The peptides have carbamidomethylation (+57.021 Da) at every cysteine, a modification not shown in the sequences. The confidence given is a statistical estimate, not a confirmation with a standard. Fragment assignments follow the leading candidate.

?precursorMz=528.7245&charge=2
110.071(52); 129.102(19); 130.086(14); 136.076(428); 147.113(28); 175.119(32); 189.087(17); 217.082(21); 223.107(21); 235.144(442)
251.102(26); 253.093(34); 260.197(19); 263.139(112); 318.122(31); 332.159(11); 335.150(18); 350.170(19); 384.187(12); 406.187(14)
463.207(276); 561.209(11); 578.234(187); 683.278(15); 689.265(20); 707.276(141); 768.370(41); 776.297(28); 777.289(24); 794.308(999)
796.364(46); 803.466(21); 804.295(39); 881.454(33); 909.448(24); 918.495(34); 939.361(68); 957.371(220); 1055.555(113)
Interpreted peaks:
Y immonium 136.076
y1 175.119
int SE-CO 189.087
int SE 217.082
int YS-CO 223.107
a2 235.144
int YS 251.102
b2 263.139
y2-NH3 318.122
b3-H2O 332.159
y2 335.150
b3 350.170
y3 406.187
y4 463.207
y5-NH3 561.209
y5 578.234
y6-H2O 689.265
y6 707.276
y7-H2O 776.297
y7-NH3 777.289
y7 794.308
y8-H2O 939.361
y8 957.371
Ranking:
1. VYSEDGACR | 99%
PTMs: only the fixed ones; Mass error: +0.2 ppm; Matched intensity: 85%; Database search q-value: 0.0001

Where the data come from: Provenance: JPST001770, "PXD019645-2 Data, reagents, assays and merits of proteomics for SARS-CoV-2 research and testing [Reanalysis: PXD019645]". Protein cleavage by trypsin. Spectra from Orbitrap Fusion Lumos.